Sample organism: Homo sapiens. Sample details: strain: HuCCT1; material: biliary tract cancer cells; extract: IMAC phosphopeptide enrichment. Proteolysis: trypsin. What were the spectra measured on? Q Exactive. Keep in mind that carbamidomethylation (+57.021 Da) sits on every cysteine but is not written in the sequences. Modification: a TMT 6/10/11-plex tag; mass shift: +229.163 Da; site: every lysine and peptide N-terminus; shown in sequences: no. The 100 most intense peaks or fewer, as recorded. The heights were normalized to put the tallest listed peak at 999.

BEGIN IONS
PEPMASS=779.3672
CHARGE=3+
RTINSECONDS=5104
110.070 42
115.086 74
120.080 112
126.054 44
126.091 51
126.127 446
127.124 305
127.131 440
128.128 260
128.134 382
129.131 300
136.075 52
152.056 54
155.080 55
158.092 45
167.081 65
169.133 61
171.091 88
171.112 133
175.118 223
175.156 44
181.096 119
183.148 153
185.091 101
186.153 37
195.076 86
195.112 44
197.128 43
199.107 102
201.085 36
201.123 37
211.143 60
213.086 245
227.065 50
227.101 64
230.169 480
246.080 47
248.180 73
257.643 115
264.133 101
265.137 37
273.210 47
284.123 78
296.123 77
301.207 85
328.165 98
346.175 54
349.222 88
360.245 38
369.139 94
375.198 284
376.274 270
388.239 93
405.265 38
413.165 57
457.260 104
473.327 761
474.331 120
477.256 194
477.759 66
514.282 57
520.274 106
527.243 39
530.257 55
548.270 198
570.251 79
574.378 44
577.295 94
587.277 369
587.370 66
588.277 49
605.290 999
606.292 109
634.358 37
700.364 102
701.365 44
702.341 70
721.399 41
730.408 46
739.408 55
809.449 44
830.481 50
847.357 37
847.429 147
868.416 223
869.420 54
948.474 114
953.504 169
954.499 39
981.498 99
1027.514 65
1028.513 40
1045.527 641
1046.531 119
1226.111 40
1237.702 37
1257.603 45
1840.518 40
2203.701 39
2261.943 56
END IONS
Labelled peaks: 175.118 y1+, 375.198 y3+, 587.277 y5+, 700.364 y6+, 847.429 y7+, 948.474 y8+, 1045.527 y9+, 1257.603 y11+, 301.207 b1+, 388.239 b2+, 548.270 b3+, 605.290 b4+, 702.341 b5+, 158.092 y1-NH3+, 570.251 y5-NH3+, 1027.514 y9-H2O+, 530.257 b3-H2O+, 868.416 b7-H3PO4+, 981.498 b8-H3PO4+, 273.210 a1+, 360.245 a2+, 520.274 a3+, 577.295 a4+, 155.080 int GP, 171.112 int PT-CO, 181.096 int PT-H2O, 183.148 int LP-CO, 185.091 int PD-CO, 195.112 int PP, 199.107 int PT, 201.085 int AE, 211.143 int LP, 213.086 int PD, 284.123 int PDA, 328.165 int PTF-H2O, 346.175 int PTF, 413.165 int PDAE, 120.080 Imm-F, 230.169 cleaved tag, 126.127 tag reporter, 127.124 tag reporter, 127.131 tag reporter, 128.128 tag reporter, 128.134 tag reporter, 129.131 tag reporter, 588.277 y5+ 13C, 606.292 b4+ 13C, 701.365 y6+ 13C, 869.420 b7-H3PO4+ 13C, 1028.513 y9-H2O+ 13C, 1046.531 y9+ 13C
Sequence: ASCGPPS[Phospho]LPDPTFLPDAER
Probability: 0.99
Mods: phosphorylation on S7
Monoisotopic mass: 2335.0759 Da
Error: +1.7 ppm
From protein: Centrosomal protein of 170 kDa protein B (CEP170B, Q9Y4F5)
Residues: 1568-1586
Taxon: Homo sapiens
Measured neutral mass: 2335.080 Da
Residues the ladder does not order: P6-L8, P9-D10, P15-D16, A17-E18